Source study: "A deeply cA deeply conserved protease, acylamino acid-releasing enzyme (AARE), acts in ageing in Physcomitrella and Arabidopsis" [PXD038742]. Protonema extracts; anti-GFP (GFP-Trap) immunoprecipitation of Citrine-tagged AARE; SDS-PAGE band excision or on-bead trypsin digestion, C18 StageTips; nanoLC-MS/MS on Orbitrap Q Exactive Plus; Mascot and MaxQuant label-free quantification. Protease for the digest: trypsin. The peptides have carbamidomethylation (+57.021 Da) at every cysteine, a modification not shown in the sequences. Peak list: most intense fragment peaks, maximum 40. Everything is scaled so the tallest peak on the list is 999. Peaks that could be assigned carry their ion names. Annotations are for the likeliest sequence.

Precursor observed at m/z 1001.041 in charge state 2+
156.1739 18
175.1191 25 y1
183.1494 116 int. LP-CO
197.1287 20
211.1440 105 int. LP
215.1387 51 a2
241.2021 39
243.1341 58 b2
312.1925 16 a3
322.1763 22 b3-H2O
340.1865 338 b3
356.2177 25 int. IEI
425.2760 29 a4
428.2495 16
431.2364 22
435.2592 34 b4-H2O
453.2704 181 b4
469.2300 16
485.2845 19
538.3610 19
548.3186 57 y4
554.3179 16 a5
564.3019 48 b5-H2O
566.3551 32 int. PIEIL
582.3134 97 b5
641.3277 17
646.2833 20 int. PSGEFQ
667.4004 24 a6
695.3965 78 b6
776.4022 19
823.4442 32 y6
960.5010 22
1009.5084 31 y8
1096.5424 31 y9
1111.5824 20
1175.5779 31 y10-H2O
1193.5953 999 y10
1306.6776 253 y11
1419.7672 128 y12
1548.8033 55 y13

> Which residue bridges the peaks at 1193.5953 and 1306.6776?
The gap amounts to 113.0823; the matching residue is leucine or isoleucine (L/I) at residue mass 113.0841.

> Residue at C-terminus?
R, arginine.

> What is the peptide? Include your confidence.
ELPIEILPSGEFQPLYR, near certain, 99%

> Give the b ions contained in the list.
b2, b3, b4, b5 and b6.

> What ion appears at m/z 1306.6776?
The ion y11 gives the peak at m/z 1306.6776; it corresponds to the last 11 residues (LPSGEFQPLYR), charge 1+.